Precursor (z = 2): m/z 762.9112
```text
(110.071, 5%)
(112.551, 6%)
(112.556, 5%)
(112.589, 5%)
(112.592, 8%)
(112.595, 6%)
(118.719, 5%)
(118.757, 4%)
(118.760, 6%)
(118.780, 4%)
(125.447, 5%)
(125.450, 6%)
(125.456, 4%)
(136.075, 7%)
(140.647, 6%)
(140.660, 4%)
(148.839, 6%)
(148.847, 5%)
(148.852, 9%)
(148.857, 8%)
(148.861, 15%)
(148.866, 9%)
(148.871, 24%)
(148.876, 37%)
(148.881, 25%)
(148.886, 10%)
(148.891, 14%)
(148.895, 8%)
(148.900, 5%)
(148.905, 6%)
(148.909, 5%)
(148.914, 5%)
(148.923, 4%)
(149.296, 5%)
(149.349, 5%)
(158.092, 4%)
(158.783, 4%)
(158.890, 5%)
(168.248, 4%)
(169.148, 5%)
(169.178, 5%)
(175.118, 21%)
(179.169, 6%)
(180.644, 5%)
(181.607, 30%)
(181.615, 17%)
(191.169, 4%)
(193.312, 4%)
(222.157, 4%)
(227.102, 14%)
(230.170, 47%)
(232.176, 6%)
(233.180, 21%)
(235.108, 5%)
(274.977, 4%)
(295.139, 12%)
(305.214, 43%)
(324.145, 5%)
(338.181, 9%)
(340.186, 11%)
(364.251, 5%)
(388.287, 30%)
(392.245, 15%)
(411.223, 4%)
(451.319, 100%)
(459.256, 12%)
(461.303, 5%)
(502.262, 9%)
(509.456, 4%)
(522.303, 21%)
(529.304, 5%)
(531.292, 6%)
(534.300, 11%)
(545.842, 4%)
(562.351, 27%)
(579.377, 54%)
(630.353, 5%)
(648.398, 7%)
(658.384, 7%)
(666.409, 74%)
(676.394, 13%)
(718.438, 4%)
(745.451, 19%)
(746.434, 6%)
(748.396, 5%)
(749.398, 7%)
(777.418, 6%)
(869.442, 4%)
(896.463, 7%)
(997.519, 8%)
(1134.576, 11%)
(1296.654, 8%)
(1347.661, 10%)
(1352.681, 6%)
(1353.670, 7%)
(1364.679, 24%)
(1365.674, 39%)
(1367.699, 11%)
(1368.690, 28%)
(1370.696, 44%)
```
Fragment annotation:
y1 +R 175.12
y2 +Y 338.18
y4 +LA 522.30
y6 +PE 748.40
b1 +[TMTpro]-S 392.25
b2 +H 529.30
b3 +T 630.35
b4 +F 777.42
b6++ +PE 502.26
y1-NH3 158.09
a1 364.25
immonium H 110.07
immonium Y 136.08
tag ion 305.21
ID: [TMTpro]-SHTFPELAYR
Assignment confidence: strong, 90%
Lower-ranked matches: none found
Elemental formula: C64[13C]7H106N16[15N]2O19 | Precursor error: +1.4 ppm | Matched intensity: 13% | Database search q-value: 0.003 | Source protein: Phenylalanine--tRNA ligase beta subunit (FARSB, Q9NSD9) | Taxon: Homo sapiens | Neutral mass: 1523.808 Da

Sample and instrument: The material is from Homo sapiens. Sample details: material: Merkel cell carcinoma cells. Proteins were digested with trypsin. Setup: Orbitrap Eclipse, HCD.